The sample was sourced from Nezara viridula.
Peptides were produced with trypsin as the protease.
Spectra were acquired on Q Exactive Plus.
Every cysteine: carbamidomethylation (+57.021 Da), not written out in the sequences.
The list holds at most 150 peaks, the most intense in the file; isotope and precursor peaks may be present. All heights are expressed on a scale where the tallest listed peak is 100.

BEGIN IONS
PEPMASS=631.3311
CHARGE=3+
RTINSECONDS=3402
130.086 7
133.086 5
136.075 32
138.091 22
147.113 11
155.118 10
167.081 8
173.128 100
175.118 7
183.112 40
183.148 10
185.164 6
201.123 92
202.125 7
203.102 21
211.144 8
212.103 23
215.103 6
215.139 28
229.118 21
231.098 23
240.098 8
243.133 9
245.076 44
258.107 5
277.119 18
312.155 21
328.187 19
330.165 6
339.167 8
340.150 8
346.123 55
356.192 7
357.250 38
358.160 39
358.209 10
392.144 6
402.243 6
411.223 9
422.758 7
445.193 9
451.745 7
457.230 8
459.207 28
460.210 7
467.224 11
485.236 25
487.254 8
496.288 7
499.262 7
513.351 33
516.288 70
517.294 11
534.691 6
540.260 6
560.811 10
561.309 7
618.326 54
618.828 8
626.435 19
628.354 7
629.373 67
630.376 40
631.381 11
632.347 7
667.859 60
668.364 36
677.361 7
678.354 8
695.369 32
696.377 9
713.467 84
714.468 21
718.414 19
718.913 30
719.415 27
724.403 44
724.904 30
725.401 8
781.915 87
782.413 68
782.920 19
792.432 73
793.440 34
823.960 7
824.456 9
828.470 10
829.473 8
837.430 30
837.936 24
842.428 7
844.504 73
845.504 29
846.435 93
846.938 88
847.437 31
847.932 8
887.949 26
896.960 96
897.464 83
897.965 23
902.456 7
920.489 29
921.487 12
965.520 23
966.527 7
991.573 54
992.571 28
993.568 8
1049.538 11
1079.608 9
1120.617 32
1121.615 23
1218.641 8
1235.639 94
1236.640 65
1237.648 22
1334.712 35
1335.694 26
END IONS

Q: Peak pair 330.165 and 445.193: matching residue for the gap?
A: Delta = 115.028; match: aspartate (D) (residue mass 115.027).

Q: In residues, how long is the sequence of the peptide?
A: It has 16 residues.

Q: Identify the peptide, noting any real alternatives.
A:
#1 VTEDLVDEFMSLRPLK, almost certain, 99%

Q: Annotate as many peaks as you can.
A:
mz,ion
147.11,y1
357.25,y3
513.35,y4
626.44,y5
713.47,y6
844.50,y7
422.76,y7++
991.57,y8
496.29,y8++
1120.62,y9
560.81,y9++
1235.64,y10
618.33,y10++
1334.71,y11
667.86,y11++
724.40,y12++
781.92,y13++
846.44,y14++
896.96,y15++
201.12,b2
330.17,b3
445.19,b4
130.09,y1-NH3
837.43,y14-H2O++
887.95,y15-H2O++
183.11,b2-H2O
312.16,b3-H2O
540.26,b5-H2O
173.13,a2
183.15,int PL-CO
203.10,int TE-CO
211.14,int PL
215.10,int VD
229.12,int DL
231.10,int TE
245.08,int ED
277.12,int EF
328.19,int DLV
340.15,int EDL-H2O
346.12,int TED
358.16,int EDL
392.14,int DEF
457.23,int EDLV
459.21,int TEDL
202.13,b2 13C
460.21,int TEDL 13C
561.31,y9++ 13C
618.83,y10++ 13C
668.36,y11++ 13C
714.47,y6 13C
724.90,y12++ 13C
725.40,y12++ 13C2
782.41,y13++ 13C
782.92,y13++ 13C2
837.94,y14-H2O++ 13C
845.50,y7 13C
846.94,y14++ 13C
847.44,y14++ 13C2
847.93,y14++ 13C3
897.46,y15++ 13C
897.97,y15++ 13C2
992.57,y8 13C
993.57,y8 13C2
1121.62,y9 13C
1236.64,y10 13C
1237.65,y10 13C2

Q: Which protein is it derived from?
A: Tryptophan--tRNA ligase, cytoplasmic (NEZAVI_LOCUS5484, A0A9P0H171), residues 388 to 403.